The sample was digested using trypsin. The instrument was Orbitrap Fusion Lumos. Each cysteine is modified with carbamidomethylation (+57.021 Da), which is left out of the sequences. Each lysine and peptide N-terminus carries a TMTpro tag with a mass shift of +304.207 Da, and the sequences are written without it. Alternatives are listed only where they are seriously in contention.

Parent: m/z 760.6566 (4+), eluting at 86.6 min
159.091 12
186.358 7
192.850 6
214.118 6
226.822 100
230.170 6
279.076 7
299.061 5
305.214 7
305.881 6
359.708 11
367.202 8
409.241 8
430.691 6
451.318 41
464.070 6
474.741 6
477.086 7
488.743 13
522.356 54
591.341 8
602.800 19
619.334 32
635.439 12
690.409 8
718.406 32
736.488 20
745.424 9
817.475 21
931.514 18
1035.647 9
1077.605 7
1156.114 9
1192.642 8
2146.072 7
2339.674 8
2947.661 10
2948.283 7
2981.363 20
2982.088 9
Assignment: GEQVVNIGSQDMNDNVWLTLAK (strong, 90%)
Error: -0.6 ppm
Matched intensity: 47%
Bond coverage: 9 of 21
Residues whose order the peaks leave open: G1-Q3, I7-V16, W17-L18
Assigned peaks: y1 (451.318) | y2 (522.356) | y3 (635.439) | y4 (736.488) | y6 (1035.647) | b3 (619.334) | b4 (718.406) | b5 (817.475) | b6 (931.514) | a3 (591.341) | a4 (690.409) | internal-VN (214.118) | imm W (159.091) | whole tag (305.214)